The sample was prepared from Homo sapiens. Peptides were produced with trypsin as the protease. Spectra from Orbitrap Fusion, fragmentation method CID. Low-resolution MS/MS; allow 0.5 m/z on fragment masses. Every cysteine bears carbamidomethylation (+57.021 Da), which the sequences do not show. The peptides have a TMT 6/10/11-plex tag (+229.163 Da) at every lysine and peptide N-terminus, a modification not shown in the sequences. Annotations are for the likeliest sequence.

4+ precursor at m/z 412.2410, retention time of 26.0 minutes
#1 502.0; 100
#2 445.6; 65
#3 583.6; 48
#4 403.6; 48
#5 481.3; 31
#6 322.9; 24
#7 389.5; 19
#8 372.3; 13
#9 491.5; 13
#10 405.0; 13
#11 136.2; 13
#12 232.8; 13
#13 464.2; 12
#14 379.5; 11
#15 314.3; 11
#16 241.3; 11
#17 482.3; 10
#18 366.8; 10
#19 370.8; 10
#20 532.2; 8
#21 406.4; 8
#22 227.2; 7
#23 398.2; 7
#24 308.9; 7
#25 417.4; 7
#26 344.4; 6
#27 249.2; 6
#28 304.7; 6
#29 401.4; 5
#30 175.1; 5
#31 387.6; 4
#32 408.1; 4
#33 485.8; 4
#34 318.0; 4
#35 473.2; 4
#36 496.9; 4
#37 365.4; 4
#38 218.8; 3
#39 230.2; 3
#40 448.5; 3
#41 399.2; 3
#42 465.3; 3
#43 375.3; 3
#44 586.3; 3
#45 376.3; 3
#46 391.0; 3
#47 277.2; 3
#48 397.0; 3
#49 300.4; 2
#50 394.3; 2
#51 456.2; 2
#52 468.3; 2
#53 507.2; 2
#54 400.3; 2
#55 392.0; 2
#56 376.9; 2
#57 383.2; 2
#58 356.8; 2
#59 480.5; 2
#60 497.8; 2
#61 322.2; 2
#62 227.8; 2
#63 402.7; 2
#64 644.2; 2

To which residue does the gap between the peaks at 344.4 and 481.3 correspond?
Difference 136.9, in line with histidine (H) (residue mass 137.1).

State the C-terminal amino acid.
Arginine, R.

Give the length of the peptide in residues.
9 residues in total.

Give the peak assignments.
136.2,Y immonium
175.1,y1
241.3,b2++
322.9,b3++
344.4,b1
372.3,b5+++
379.5,b4++
389.5,y7+++
417.4,y3
445.6,y5++
464.2,b2-NH3
465.3,b2-NH3 isotope
481.3,b2
482.3,b2 isotope
491.5,b8+++
502.0,y6++
532.2,y4
583.6,y7++

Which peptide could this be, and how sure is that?
NHYLKDIER
Reliability: 0.99
Competing matches: none in contention

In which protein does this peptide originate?
Long-chain-fatty-acid--CoA ligase 4 (ACSL4, O60488), residues 698 to 706.

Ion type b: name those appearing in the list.
b1, b2, b3, b4, b5 and b8.